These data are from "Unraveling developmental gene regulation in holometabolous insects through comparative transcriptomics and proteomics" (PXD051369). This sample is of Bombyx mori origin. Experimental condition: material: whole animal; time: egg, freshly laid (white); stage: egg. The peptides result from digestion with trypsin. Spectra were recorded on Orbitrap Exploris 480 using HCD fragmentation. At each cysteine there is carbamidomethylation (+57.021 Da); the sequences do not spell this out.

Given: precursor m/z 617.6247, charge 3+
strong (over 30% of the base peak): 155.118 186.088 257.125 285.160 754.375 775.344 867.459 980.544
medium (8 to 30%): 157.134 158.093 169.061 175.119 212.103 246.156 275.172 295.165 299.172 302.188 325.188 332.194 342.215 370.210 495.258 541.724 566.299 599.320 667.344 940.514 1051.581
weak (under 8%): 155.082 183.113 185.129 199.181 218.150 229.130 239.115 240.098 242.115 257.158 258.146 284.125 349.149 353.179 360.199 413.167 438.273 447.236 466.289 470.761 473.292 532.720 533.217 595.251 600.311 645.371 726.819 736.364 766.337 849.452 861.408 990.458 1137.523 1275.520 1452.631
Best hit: [Delta:H(2)C(2)]-FKPGEEFEEDRADGAK 0.30
Precursor neutral mass: 1849.852 Da
Identified fragments: 285.160 (b2-NH3) | 775.344 (y14++) | 275.172 (y3) | 599.320 (y6-H2O) | 302.188 (b2) | 990.458 (b8) | 258.146 (y3-NH3) | 1137.523 (y10) | 600.311 (y6-NH3) | 766.337 (y14-H2O++) | 726.819 (y13++) | 1452.631 (y13) | 861.408 (b7) | 218.150 (y2)